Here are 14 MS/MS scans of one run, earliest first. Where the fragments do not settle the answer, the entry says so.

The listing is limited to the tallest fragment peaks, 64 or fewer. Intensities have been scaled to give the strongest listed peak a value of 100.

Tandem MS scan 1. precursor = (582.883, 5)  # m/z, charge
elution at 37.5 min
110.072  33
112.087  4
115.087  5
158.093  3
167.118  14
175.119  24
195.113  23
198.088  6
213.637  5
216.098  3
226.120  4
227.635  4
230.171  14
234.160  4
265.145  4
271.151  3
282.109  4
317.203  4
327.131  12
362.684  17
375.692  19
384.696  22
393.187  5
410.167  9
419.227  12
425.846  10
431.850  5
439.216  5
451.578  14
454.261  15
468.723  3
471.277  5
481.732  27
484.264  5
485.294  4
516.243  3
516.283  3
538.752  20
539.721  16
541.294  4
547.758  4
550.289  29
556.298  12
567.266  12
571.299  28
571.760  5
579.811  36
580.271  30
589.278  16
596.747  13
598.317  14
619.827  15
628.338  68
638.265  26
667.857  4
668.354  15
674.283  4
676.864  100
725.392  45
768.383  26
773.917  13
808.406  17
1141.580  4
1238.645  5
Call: [TMT6plex]-SHSGTS[Phospho]PDNTAPPPPPPRPQPSHSR
Match probability: 0.75
Could also be: [TMT6plex]-SHSGT[Phospho]SPDNTAPPPPPPRPQPSHSR (confidence 0.25)
Positional isomers that this scan does not fully resolve.
Interpreted peaks for the first candidate: 175.119: y1+, 808.406: y7+, 579.811: y10++, 628.338: y11++, 419.227: y11+++, 676.864: y12++, 451.578: y12+++, 725.392: y13++, 773.917: y14++, 516.283: y14+++, 317.203: b1+, 454.261: b2+, 227.635: b2++, 541.294: b3+, 271.151: b3++, 598.317: b4+, 539.721: b8++, 596.747: b9++, 158.093: y1-NH3+, 1141.580: y10-NH3+, 571.299: y10-NH3++, 1238.645: y11-NH3+, 619.827: y11-NH3++, 667.857: y12-H2O++, 668.354: y12-NH3++, 768.383: b6-H3PO4+, 384.696: b6-H3PO4++, 547.758: b9-H3PO4++, 638.265: b10-H2O++, 167.118: int PP-CO, 195.113: int PP, 198.088: int NT-H2O, 216.098: int NT, 226.120: int PQ, 327.131: int PDN, 110.072: H immonium, 112.087: R-NH3 immonium, 230.171: intact tag

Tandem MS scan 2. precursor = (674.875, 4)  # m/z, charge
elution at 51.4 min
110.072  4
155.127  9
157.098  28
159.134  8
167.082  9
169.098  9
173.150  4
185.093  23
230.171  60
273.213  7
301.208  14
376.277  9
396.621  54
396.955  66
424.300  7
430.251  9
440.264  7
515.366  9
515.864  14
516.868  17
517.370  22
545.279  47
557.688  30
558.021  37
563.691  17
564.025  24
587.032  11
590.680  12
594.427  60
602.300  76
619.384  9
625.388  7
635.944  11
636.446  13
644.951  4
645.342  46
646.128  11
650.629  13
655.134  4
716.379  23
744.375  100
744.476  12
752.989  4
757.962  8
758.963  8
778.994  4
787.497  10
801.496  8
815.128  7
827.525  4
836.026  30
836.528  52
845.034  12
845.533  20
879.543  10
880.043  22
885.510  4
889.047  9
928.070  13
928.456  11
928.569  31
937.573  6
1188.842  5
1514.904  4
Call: [TMT6plex]-AEDGAAPSPS[Phospho]SETPK[TMT6plex]K[TMT6plex]K[TMT6plex]
Match probability: 0.70
Could also be: [TMT6plex]-AEDGAAPSPSSET[Phospho]PK[TMT6plex]K[TMT6plex]K[TMT6plex] (confidence 0.20); [TMT6plex]-AEDGAAPSPSS[Phospho]ETPK[TMT6plex]K[TMT6plex]K[TMT6plex] (confidence 0.05)
Positional isomers that this scan does not fully resolve.
Interpreted peaks for the first candidate: 376.277: y1+, 594.427: y4++, 396.621: y4+++, 644.951: y5++, 752.989: y7++, 301.208: b1+, 430.251: b2+, 545.279: b3+, 602.300: b4+, 744.375: b6+, 928.456: b8+, 635.944: y5-H2O++, 744.476: y7-NH3++, 787.497: y8-H3PO4++, 836.026: y9-H3PO4++, 879.543: y10-H3PO4++, 928.070: y11-H3PO4++, 273.213: a1+, 716.379: a6+, 230.171: intact tag, 396.955: y4+++ iso1, 636.446: y5-H2O++ iso1, 836.528: y9-H3PO4++ iso1

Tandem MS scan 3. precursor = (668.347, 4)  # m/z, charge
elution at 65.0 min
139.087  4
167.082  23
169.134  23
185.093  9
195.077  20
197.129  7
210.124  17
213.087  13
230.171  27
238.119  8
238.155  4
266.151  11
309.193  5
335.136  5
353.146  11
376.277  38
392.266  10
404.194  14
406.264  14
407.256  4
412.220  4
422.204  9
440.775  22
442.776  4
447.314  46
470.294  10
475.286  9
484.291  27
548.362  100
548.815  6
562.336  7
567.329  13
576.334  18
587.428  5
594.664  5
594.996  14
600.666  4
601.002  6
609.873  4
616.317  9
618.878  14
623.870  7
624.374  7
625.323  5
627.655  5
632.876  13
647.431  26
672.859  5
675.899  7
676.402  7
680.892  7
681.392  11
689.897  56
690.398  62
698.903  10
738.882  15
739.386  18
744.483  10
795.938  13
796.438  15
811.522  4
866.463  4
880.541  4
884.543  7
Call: [TMT6plex]-K[TMT6plex]SHS[Phospho]SPSLNPDAS[Phospho]PVTAK[TMT6plex]
Match probability: 0.70
Could also be: [TMT6plex]-K[TMT6plex]SHSS[Phospho]PSLNPDAS[Phospho]PVTAK[TMT6plex] (confidence 0.30)
Positional isomers that this scan does not fully resolve.
Interpreted peaks for the first candidate: 376.277: y1+, 447.314: y2+, 548.362: y3+, 647.431: y4+, 744.483: y5+, 587.428: b1+, 811.522: b3+, 406.264: b3++, 625.323: b7++, 738.882: b9++, 407.256: y6-H3PO4++, 884.543: y7-H3PO4+, 442.776: y7-H3PO4++, 548.815: y9-H3PO4++, 880.541: b4-H3PO4+, 440.775: b4-H3PO4++, 484.291: b5-H3PO4++, 576.334: b7-H3PO4++, 616.317: b7-H2O++, 632.876: b8-H3PO4++, 672.859: b8-H2O++, 689.897: b9-H3PO4++, 795.938: b11-H3PO4++, 167.082: int SP-H2O, 169.134: int PV-CO, 185.093: int SP, 197.129: int PV, 213.087: int PD, 412.220: int PSLN, 230.171: intact tag, 690.398: b9-H3PO4++ iso1, 739.386: b9++ iso1, 796.438: b11-H3PO4++ iso1

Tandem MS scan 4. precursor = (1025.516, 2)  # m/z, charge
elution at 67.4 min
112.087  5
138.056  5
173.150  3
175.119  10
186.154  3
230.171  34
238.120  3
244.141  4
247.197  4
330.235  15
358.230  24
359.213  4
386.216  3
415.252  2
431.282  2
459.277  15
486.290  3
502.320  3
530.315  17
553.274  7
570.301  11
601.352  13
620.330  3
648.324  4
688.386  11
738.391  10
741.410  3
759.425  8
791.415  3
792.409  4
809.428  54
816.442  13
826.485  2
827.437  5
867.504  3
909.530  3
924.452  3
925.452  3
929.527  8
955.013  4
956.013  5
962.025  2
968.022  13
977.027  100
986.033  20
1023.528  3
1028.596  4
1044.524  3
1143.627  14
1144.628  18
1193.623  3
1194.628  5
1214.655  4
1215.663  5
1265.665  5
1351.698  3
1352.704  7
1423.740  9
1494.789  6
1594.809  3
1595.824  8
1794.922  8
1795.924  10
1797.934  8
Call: [TMT6plex]-QTAASAGLVDAPAPSAAS[Phospho]R
Match probability: 0.95
Could also be: none in contention
Interpreted peaks: 175.119: y1+, 358.230: b1+, 459.277: b2+, 530.315: b3+, 601.352: b4+, 688.386: b5+, 759.425: b6+, 816.442: b7+, 929.527: b8+, 1028.596: b9+, 1143.627: b10+, 1214.655: b11+, 244.141: y2-H3PO4+, 386.216: y4-H3PO4+, 570.301: y6-H3PO4+, 738.391: y8-H3PO4+, 809.428: y9-H3PO4+, 924.452: y10-H3PO4+, 1023.528: y11-H3PO4+, 1193.623: y13-H3PO4+, 1351.698: y15-H3PO4+, 1594.809: y18-H3PO4+, 741.410: b6-H2O+, 330.235: a1+, 431.282: a2+, 502.320: a3+, 112.087: R-NH3 immonium, 230.171: intact tag, 925.452: y10-H3PO4+ iso1, 1144.628: b10+ iso1, 1194.628: y13-H3PO4+ iso1, 1215.663: b11+ iso1

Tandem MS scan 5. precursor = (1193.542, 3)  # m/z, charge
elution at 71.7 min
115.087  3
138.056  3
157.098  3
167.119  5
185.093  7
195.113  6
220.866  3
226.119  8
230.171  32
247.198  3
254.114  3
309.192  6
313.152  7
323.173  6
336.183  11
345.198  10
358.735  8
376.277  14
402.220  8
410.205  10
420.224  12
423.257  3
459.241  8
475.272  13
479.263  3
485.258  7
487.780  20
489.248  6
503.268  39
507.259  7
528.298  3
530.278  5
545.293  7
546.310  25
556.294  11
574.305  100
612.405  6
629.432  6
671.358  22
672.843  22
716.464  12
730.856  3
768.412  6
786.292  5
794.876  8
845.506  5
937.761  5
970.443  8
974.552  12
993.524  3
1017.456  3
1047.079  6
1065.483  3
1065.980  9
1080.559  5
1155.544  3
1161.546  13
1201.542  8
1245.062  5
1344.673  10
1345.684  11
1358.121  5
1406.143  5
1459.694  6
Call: [TMT6plex]-DGTAPPPQSPSSPGSGQDEDWS[Phospho]DEESPRK[TMT6plex]
Match probability: 0.99
Could also be: none in contention
Interpreted peaks: 376.277: y1+, 629.432: y3+, 716.464: y4+, 358.735: y4++, 845.506: y5+, 423.257: y5++, 974.552: y6+, 487.780: y6++, 545.293: y7++, 345.198: b1+, 402.220: b2+, 503.268: b3+, 574.305: b4+, 671.358: b5+, 768.412: b6+, 993.524: b8+, 1080.559: b9+, 612.405: y3-NH3+, 479.263: y6-NH3++, 1344.673: y9-H3PO4+, 672.843: y9-H3PO4++, 1459.694: y10-H3PO4+, 794.876: y11-H3PO4++, 1065.483: y17-H3PO4++, 485.258: b3-H2O+, 556.294: b4-H2O+, 475.272: a3+, 546.310: a4+, 157.098: int SP-CO, 167.119: int PP-CO, 185.093: int SP, 195.113: int PP, 226.119: int PQ, 313.152: int PQS, 323.173: int PPQ, 410.205: int PPQS, 420.224: int PPPQ, 507.259: int PPPQS, 230.171: intact tag, 1345.684: y9-H3PO4+ iso1

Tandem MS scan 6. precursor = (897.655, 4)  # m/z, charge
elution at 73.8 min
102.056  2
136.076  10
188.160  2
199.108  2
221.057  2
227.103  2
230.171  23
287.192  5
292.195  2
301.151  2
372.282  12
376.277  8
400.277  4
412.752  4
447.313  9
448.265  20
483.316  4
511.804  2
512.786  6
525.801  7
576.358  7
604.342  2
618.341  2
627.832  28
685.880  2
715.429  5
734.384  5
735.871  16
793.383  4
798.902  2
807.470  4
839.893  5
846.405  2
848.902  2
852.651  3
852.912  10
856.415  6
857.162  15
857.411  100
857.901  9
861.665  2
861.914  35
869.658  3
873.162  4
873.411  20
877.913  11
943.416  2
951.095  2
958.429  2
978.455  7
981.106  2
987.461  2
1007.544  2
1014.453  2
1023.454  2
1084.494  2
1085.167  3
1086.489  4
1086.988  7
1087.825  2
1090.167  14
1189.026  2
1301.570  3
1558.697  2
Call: [TMT6plex]-GLM[Oxidation]AGGRPEGQYS[Phospho]EDEDTDTEEYREAK[TMT6plex]
Match probability: 0.50
Could also be: [TMT6plex]-GLM[Oxidation]AGGRPEGQY[Phospho]SEDEDTDTEEYREAK[TMT6plex] (confidence 0.45)
Positional isomers that this scan does not fully resolve.
Interpreted peaks for the first candidate: 376.277: y1+, 447.313: y2+, 576.358: y3+, 448.265: y5++, 512.786: y6++, 627.832: y8++, 735.871: y10++, 793.383: y11++, 857.901: y12++, 287.192: b1+, 400.277: b2+, 715.429: y4-NH3+, 1007.544: y6-NH3+, 848.902: y12-H2O++, 1301.570: y20-H3PO4++, 483.316: b3-CH4SO+, 372.282: a2+, 873.162: p-H3PO4++++, 102.056: E immonium, 136.076: Y immonium, 230.171: intact tag

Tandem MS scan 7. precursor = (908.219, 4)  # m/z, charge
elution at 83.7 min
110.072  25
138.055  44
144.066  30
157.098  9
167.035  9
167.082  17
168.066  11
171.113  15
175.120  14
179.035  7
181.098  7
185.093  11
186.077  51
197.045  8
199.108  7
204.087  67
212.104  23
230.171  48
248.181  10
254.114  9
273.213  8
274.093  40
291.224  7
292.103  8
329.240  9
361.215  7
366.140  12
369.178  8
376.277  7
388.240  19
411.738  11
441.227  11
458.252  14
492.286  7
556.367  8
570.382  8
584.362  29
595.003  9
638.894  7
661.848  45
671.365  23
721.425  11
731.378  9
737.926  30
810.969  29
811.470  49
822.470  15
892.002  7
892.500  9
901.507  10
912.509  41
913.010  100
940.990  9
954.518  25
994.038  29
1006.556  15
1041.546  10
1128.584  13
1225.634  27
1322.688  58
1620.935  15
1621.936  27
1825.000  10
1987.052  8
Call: [TMT6plex]-GTPVHTPK[TMT6plex]ES[Phospho]PAGTPNPTPPSSPSVGGVPWR
Match probability: 0.95
Could also be: none in contention
Interpreted peaks: 175.120: y1+, 458.252: y3+, 671.365: y6+, 954.518: y9+, 1041.546: y10+, 1128.584: y11+, 1225.634: y12+, 1322.688: y13+, 661.848: y13++, 388.240: b2+, 584.362: b4+, 721.425: b5+, 361.215: b5++, 822.470: b6+, 411.738: b6++, 638.894: b8++, 441.227: y3-NH3+, 901.507: b7-H2O+, 737.926: b10-H3PO4++, 940.990: b14-H2O++, 1006.556: b16-H3PO4++, 556.367: a4+, 369.178: int PPSS, 110.072: H immonium, 230.171: intact tag

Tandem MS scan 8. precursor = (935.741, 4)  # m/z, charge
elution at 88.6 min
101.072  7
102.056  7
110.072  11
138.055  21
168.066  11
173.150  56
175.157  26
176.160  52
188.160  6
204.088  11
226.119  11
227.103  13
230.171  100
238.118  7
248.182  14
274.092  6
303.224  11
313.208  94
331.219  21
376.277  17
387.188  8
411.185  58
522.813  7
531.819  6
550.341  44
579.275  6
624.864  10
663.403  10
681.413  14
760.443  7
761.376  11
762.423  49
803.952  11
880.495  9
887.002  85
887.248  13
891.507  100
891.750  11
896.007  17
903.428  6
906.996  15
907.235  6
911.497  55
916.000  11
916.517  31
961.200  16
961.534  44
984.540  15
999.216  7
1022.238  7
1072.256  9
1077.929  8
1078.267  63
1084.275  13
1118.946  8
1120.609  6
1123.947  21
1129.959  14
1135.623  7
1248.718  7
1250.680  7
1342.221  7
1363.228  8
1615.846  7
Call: [TMT6plex]-T[Phospho]PALS[Phospho]PQRPLTTQQPQSGTLK[TMT6plex]EPDSSK[TMT6plex]
Match probability: 0.80
Could also be: none in contention
Interpreted peaks: 376.277: y1+, 550.341: y3+, 762.423: y5+, 1248.718: y7+, 624.864: y7++, 681.413: y8++, 760.443: y10++, 803.952: y11++, 916.517: y13++, 1250.680: y19++, 961.200: y22+++, 411.185: b1+, 579.275: b3+, 761.376: b5-H3PO4+, 101.072: Q immonium, 102.056: E immonium, 230.171: intact tag, 961.534: y22+++ iso1

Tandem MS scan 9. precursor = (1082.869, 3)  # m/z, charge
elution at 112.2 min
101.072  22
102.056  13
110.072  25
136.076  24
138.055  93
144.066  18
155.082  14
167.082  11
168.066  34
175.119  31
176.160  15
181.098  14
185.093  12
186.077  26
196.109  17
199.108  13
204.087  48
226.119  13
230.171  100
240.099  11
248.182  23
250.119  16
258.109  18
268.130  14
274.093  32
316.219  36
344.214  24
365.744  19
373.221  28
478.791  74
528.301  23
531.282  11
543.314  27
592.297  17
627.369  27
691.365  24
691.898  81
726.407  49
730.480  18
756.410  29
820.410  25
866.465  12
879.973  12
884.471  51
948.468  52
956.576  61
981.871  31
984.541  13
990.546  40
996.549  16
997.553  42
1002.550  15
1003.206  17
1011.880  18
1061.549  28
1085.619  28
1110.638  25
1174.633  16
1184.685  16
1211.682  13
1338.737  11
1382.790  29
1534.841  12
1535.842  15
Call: [TMT6plex]-NM[Oxidation]TVEQLLTGS[Phospho]PTS[Phospho]PTVEPEK[TMT6plex]PTR
Match probability: 0.65
Could also be: [TMT6plex]-NM[Oxidation]TVEQLLTGSPT[Phospho]S[Phospho]PTVEPEK[TMT6plex]PTR (confidence 0.20); [TMT6plex]-NM[Oxidation]TVEQLLT[Phospho]GSPTS[Phospho]PTVEPEK[TMT6plex]PTR (confidence 0.10)
Positional isomers that this scan does not fully resolve.
Interpreted peaks for the first candidate: 175.119: y1+, 373.221: y3+, 730.480: y4+, 365.744: y4++, 956.576: y6+, 478.791: y6++, 1085.619: y7+, 543.314: y7++, 1184.685: y8+, 1382.790: y10+, 691.898: y10++, 344.214: b1+, 592.297: b3+, 691.365: b4+, 820.410: b5+, 948.468: b6+, 1061.549: b7+, 1174.633: b8+, 726.407: y11-H3PO4++, 528.301: b3-CH4SO+, 627.369: b4-CH4SO+, 756.410: b5-CH4SO+, 884.471: b6-CH4SO+, 997.553: b7-CH4SO+, 1110.638: b8-CH4SO+, 1211.682: b9-CH4SO+, 316.219: a1+, 101.072: Q immonium, 102.056: E immonium, 230.171: intact tag

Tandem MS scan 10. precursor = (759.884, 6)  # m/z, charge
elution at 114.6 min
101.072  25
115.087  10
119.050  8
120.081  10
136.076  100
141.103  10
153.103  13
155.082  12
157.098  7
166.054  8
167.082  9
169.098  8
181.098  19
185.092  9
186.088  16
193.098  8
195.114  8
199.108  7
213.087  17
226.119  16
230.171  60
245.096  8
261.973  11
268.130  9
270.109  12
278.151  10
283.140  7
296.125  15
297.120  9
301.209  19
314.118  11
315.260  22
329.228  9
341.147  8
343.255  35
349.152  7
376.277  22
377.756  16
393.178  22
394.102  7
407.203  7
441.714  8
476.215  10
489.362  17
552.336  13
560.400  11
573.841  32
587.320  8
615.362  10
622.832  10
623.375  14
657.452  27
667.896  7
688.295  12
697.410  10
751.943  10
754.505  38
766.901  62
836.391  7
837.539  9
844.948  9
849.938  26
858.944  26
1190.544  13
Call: [TMT6plex]-IPQEPRPSPEGDPSPPPPPTPM[Oxidation]SALVPDT[Phospho]PPDT[Phospho]PPALK[TMT6plex]
Match probability: 0.35
Could also be: [TMT6plex]-IPQEPRPSPEGDPS[Phospho]PPPPPTPM[Oxidation]SALVPDTPPDT[Phospho]PPALK[TMT6plex] (confidence 0.25); [TMT6plex]-IPQEPRPSPEGDPSPPPPPT[Phospho]PM[Oxidation]SALVPDTPPDT[Phospho]PPALK[TMT6plex] (confidence 0.20); [TMT6plex]-IPQEPRPSPEGDPSPPPPPTPM[Oxidation]S[Phospho]ALVPDTPPDT[Phospho]PPALK[TMT6plex] (confidence 0.10)
Positional isomers that this scan does not fully resolve.
Interpreted peaks for the first candidate: 376.277: y1+, 489.362: y2+, 560.400: y3+, 657.452: y4+, 329.228: y4++, 754.505: y5+, 377.756: y5++, 622.832: y9++, 343.255: b1+, 697.410: b4+, 766.901: b12++, 858.944: b14++, 837.539: y6-H3PO4+, 573.841: y9-H3PO4++, 849.938: b14-H2O++, 315.260: a1+, 270.109: int GDP, 394.102: int PDT[Phospho], 587.320: int PPPPPT, 101.072: Q immonium, 230.171: intact tag

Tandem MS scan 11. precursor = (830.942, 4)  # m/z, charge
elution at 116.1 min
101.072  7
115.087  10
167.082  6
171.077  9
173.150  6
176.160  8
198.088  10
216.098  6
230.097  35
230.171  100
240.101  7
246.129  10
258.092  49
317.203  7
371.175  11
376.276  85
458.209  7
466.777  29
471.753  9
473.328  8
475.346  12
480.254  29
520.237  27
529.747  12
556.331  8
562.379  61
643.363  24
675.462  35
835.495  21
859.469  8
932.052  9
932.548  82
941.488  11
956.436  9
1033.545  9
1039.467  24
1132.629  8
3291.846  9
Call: [TMT6plex]-SLS[Phospho]GSTNTVSSEGVTK[TMT6plex]DSIPC[Carbamidomethyl]LSVK[TMT6plex]
Match probability: 0.65
Could also be: [TMT6plex]-SLSGS[Phospho]TNTVSSEGVTK[TMT6plex]DSIPC[Carbamidomethyl]LSVK[TMT6plex] (confidence 0.20)
Positional isomers that this scan does not fully resolve.
Interpreted peaks for the first candidate: 376.276: y1+, 475.346: y2+, 562.379: y3+, 675.462: y4+, 835.495: y5+, 932.548: y6+, 466.777: y6++, 1132.629: y17++, 317.203: b1+, 956.436: b7+, 556.331: b4-H3PO4+, 643.363: b5-H3PO4+, 1039.467: b8-H2O+, 198.088: int TN-H2O, 216.098: int TN, 230.097: int PC[Carbamidomethyl]-CO, 258.092: int PC[Carbamidomethyl], 371.175: int IPC[Carbamidomethyl], 458.209: int SIPC[Carbamidomethyl], 230.171: intact tag

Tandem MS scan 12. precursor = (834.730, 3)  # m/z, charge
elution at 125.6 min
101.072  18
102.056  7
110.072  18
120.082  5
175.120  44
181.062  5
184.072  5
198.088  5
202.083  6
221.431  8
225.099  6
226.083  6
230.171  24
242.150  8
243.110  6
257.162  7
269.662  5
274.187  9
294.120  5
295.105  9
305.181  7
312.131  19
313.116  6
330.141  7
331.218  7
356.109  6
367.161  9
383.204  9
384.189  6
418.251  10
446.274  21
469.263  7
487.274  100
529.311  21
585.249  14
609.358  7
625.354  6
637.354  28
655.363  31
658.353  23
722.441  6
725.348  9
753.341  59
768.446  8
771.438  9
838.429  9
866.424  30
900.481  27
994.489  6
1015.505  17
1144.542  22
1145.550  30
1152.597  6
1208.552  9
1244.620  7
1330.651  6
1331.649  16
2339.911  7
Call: [TMT6plex]-TSS[Phospho]PAIQNSVEDELEM[Oxidation]ATVR
Match probability: 0.98
Could also be: none in contention
Interpreted peaks: 175.120: y1+, 274.187: y2+, 446.274: y4+, 1208.552: y10+, 331.218: b1+, 418.251: b2+, 585.249: b3+, 753.341: b5+, 866.424: b6+, 994.489: b7+, 257.162: y2-NH3+, 529.311: y5-CH4SO+, 658.353: y6-CH4SO+, 771.438: y7-CH4SO+, 900.481: y8-CH4SO+, 1015.505: y9-CH4SO+, 1330.651: y12-CH4SO+, 487.274: b3-H3PO4+, 655.363: b5-H3PO4+, 768.446: b6-H3PO4+, 725.348: a5+, 838.429: a6+, 184.072: int NS-H2O, 202.083: int NS, 242.150: int IQ, 243.110: int QN, 312.131: int QNS-H2O, 330.141: int QNS, 101.072: Q immonium, 102.056: E immonium, 230.171: intact tag

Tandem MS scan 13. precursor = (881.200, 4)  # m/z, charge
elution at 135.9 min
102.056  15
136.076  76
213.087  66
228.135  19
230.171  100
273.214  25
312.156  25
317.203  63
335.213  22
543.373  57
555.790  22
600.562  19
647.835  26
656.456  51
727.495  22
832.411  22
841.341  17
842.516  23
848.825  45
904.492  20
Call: [TMT6plex]-SLLLADSNGYTNLPDVVQPSHS[Phospho]PTENSK[TMT6plex]
Match probability: 0.85
Could also be: none in contention
Interpreted peaks: 904.492: y6+, 317.203: b1+, 543.373: b3+, 656.456: b4+, 727.495: b5+, 842.516: b6+, 555.790: y8-H3PO4++, 647.835: y10-H3PO4++, 213.087: int PD, 228.135: int NL, 312.156: int PDV, 102.056: E immonium, 136.076: Y immonium, 230.171: intact tag

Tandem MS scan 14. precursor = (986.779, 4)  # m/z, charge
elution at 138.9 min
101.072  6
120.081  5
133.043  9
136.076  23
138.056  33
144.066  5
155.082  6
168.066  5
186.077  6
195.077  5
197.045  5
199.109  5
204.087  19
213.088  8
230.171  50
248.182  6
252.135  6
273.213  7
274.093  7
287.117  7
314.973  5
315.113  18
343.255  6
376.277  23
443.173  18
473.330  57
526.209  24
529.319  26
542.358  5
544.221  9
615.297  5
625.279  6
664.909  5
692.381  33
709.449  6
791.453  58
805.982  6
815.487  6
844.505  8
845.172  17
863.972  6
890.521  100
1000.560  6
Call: [TMT6plex]-LADYVVPGC[Carbamidomethyl]QTVLSPTASEPDTTLTK[TMT6plex]TS[Phospho]PK[TMT6plex]
Match probability: 0.70
Could also be: none in contention
Interpreted peaks: 376.277: y1+, 473.330: y2+, 863.972: y11++, 343.255: b1+, 529.319: b3+, 692.381: b4+, 791.453: b5+, 890.521: b6+, 155.082: int PG, 199.109: int PT, 213.088: int PD, 315.113: int PGC[Carbamidomethyl], 443.173: int PGC[Carbamidomethyl]Q, 544.221: int PGC[Carbamidomethyl]QT, 101.072: Q immonium, 133.043: C(cam) immonium, 136.076: Y immonium, 230.171: intact tag

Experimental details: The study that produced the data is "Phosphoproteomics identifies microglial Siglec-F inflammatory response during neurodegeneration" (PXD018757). The biological material was derived from Mus musculus. Urea lysis, trypsin digestion, TMT 6/10-plex labelling, pTyr IP plus IMAC, pSer/pThr motif IP, high-pH fractionation, Fe-NTA; nanoLC-MS/MS on Q Exactive Plus/HF-X Orbitrap, HCD. The sample: method: TMT labelled, phosphopeptide enrichment, LC-MS/MS. The peptides result from digestion with trypsin. The data were collected using HCD fragmentation.